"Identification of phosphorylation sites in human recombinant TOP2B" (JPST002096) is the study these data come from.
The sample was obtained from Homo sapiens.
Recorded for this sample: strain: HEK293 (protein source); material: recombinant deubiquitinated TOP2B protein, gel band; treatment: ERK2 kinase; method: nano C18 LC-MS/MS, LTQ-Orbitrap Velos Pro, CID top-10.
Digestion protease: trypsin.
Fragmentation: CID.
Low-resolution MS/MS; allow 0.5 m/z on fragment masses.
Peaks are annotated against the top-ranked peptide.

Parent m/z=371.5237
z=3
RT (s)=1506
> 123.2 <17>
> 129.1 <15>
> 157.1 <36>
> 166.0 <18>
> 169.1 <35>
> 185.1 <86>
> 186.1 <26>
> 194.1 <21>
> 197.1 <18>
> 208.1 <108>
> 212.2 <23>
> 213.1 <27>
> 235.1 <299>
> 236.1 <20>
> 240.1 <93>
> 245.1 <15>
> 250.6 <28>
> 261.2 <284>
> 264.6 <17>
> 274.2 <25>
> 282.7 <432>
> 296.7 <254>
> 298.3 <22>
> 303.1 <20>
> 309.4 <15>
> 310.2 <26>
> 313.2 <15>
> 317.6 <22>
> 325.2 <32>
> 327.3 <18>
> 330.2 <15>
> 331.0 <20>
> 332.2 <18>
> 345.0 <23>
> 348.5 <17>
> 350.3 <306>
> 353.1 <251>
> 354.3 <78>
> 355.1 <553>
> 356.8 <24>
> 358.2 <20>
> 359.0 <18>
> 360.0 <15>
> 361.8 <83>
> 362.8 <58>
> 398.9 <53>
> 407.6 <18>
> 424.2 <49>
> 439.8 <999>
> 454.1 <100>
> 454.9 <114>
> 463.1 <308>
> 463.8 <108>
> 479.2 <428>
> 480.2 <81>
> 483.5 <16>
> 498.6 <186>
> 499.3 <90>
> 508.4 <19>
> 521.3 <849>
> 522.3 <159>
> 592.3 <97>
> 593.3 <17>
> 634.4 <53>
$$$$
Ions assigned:
y2: 310.2
y3: 424.2
y4: 521.3
y4²⁺: 261.2
y5: 634.4
y7²⁺: 439.8
b2: 235.1
b4: 479.2
b4²⁺: 240.1
b5: 592.3
b5²⁺: 296.7
b4+i: 480.2
y4+i: 522.3
b5+i: 593.3
Sequence: PHPM[Oxidation]LPNYK - 99%
Modified residues: oxidation on M4 | Elemental formula: C51H77N13O13S | Theoretical neutral mass: 1111.5485 Da | Precursor error: +0.7 ppm | Share of listed intensity explained: 50% | Cleavages seen: 5 of 8 | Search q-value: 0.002 | Neutral mass: 1111.549 Da | Peptide ends: one end was not made by the enzyme | Residues the ladder does not order: P1-H2, P3-M4, Y8-K9